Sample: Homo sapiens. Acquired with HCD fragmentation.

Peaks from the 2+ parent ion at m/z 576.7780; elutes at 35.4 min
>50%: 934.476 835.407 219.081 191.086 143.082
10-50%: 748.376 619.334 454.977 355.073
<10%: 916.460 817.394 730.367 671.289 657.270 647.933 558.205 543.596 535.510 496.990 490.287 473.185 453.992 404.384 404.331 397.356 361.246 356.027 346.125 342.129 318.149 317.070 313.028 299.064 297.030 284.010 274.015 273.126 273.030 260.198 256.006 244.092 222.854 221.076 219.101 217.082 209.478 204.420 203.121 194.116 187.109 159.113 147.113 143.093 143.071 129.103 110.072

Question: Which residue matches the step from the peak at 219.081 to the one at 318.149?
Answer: Spacing 99.068 -> valine (V), residue mass 99.068.

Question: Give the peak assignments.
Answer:
147.113: y1 +K
260.198: y2 +L
361.246: y3 +T
490.287: y4 +E
619.334: y5 +E
748.376: y6 +E
835.407: y7 +S
934.476: y8 +V
219.081: b2 +SM
318.149: b3 +V
129.103: y1-H2O
730.367: y6-H2O
817.394: y7-H2O
916.460: y8-H2O
191.086: a2
159.113: internal-VS-CO
187.109: internal-VS
217.082: internal-SE
346.125: internal-SEE

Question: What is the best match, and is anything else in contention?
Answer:
#1 SMVSEEETLK (confidence 99%)

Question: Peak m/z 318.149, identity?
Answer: At m/z 318.149: b3, corresponding to the first 3 residues (SMV), charge 1+.

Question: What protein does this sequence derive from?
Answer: Synaptonemal complex protein 1 (SYCP1, Q15431), residues 902 to 911.

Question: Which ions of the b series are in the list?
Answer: b2 and b3.